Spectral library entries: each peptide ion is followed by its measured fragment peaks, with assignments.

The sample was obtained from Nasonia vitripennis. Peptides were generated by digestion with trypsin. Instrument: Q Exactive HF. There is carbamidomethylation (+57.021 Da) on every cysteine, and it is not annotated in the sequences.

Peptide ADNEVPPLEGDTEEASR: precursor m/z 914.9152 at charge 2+
129.102	133	?
136.696	30	?
138.055	31	?
175.119	47	y1
228.136	32	?
244.093	135	internal NE
284.159	35	?
301.114	44	b3
333.189	32	y3
343.160	102	internal NEV
402.160	48	a4
430.156	227	b4
484.204	46	?
501.232	31	a5
529.225	59	b5
650.804	715	y12^2
692.326	40	y6
864.372	41	y8
883.005	272	?
993.401	39	y9
1185.578	49	?
1203.570	80	y11
1300.599	999	y12
Probability: 99%

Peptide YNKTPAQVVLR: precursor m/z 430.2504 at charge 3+
98.984	79	?
101.071	91	imm Q
110.071	56	?
120.081	136	?
129.102	355	?
136.075	999	imm Y
147.112	95	?
171.112	62	?
175.118	286	y1
183.112	77	?
185.165	78	?
186.124	61	?
197.128	57	?
199.180	151	?
200.139	189	internal QV-CO
201.123	80	?
208.952	74	?
226.118	107	?
228.135	96	internal QV
243.144	98	internal NK
262.149	57	?
288.203	127	y2
344.191	88	internal NKT
360.029	121	?
361.025	70	?
387.270	358	y3
421.739	75	?
486.339	406	y4
507.254	78	b4
537.287	77	?
547.281	186	?
559.346	98	?
597.372	167	y5-NH3
614.399	223	y5
615.391	79	?
630.371	115	?
632.321	149	?
745.391	70	?
782.487	340	y7
883.526	98	y8
Probability: 99%

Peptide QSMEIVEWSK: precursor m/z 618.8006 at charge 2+
86.097	702	imm L/I
101.071	301	a1
102.055	201	imm E
104.053	696	imm M
120.081	485	?
129.102	410	y1-H2O
130.086	152	y1-NH3
147.112	403	y1
159.091	289	imm W
171.077	229	?
175.119	139	?
185.164	182	?
187.144	227	?
188.103	255	a2
197.128	135	?
198.087	308	b2-H2O
215.138	207	?
216.098	330	b2
234.144	668	y2
261.090	583	internal ME
312.100	276	?
329.127	137	b3-H2O
330.110	456	b3-NH3
420.224	727	y3
458.171	227	b4-H2O
459.153	450	b4-NH3
531.256	174	y4-H2O
549.266	650	y4
571.254	145	b5-H2O
600.788	150	?
609.794	999	parent-H2O^2
648.334	954	y5
670.322	155	b6-H2O
761.419	658	y6
799.366	273	b7-H2O
875.443	292	?
890.460	426	y7
953.540	175	?
1021.505	369	y8
1108.525	177	y9
Probability: 99%

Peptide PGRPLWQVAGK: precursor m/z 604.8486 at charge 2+
84.045	150	imm Q-NH3
84.081	432	imm K-NH3
86.097	867	imm L/I
101.071	200	imm Q
110.071	303	?
120.081	248	?
129.102	999	y1-H2O
130.086	281	y1-NH3
136.075	631	?
147.112	522	y1
173.128	167	?
175.119	358	?
186.123	133	y2-H2O
199.180	234	?
200.139	161	?
204.134	531	y2
231.096	127	?
249.159	712	?
251.149	198	?
275.170	508	y3
276.168	158	?
277.154	363	?
311.181	165	b3
344.181	188	?
345.185	217	?
359.202	176	?
418.231	441	b7^2
467.767	159	b8^2
482.716	133	?
563.275	138	?
596.342	165	?
634.314	434	?
733.385	293	?
835.454	286	b7
862.425	238	?
906.527	176	?
933.460	688	?
934.496	319	?
1005.563	226	b9
1062.589	118	b10
Probability: 99%

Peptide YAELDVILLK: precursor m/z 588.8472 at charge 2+
84.045	92	imm E-H2O
84.081	150	imm K-NH3
86.097	999	imm L/I
87.056	70	?
88.040	66	imm D
101.071	71	?
102.055	130	imm E
110.071	114	?
120.081	755	?
129.102	322	y1-H2O
130.065	131	?
130.086	79	y1-NH3
136.075	854	imm Y
143.118	68	?
147.112	180	y1
175.086	66	?
175.119	116	?
187.144	226	?
199.180	186	internal IL-CO
201.123	125	internal LD-CO
207.113	493	a2
215.138	131	?
227.176	77	internal IL
229.117	80	internal LD
233.165	82	?
234.123	269	?
235.106	328	b2
249.122	70	?
260.196	71	y2
262.119	69	?
328.188	86	internal LDV
364.151	90	b3
373.280	114	y3
595.287	80	?
659.289	79	?
700.459	100	y6
813.544	117	y7
942.588	195	y8
943.576	71	?
1013.616	79	y9
Probability: 99%